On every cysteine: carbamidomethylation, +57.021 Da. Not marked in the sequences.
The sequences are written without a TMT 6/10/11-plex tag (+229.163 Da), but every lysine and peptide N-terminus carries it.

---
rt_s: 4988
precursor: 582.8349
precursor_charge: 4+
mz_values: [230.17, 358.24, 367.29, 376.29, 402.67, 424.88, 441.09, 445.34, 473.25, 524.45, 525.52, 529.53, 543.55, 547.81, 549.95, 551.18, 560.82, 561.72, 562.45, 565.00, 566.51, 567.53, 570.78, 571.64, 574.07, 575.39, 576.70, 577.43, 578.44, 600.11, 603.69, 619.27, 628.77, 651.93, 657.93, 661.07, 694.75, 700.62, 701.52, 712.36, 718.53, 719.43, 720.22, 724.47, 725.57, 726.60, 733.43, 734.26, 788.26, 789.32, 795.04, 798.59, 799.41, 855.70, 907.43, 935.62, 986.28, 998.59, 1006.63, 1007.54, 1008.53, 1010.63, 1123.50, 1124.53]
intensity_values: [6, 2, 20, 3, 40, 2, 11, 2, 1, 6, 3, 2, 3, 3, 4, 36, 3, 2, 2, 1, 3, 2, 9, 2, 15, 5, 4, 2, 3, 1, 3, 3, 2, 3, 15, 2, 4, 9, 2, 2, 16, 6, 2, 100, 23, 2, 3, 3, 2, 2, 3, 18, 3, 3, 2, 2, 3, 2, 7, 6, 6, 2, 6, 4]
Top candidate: QSSSPYEDKDKK
P(correct): 0.99
Elemental formula: C91[13C]16H174N20[15N]4O32
Calculated mass: 2327.3144 Da
Error: -1.7 ppm
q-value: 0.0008
Measured neutral mass: 2327.310 Da
Fragment matches: 367.29 [y2++]; 376.29 [y1]; 570.78 [y8+++]; 619.27 [b4]; 657.93 [y11+++]; 733.43 [y2]; 798.59 [b10++]; 855.70 [y8++]; 986.28 [y11++]; 1123.50 [b8]; 1124.53 [b8 isotope]

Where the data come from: Origin (species): Rattus norvegicus. Sample conditions: strain: Han Wistar (RjHan:WI); time: 12 weeks on diet; diet: CDAA and CSAA animals mixed in one TMT plex. The peptides result from digestion with trypsin. Precursors were fragmented using CID; instrument: Orbitrap Fusion Lumos. Low-resolution MS/MS; allow 0.5 m/z on fragment masses.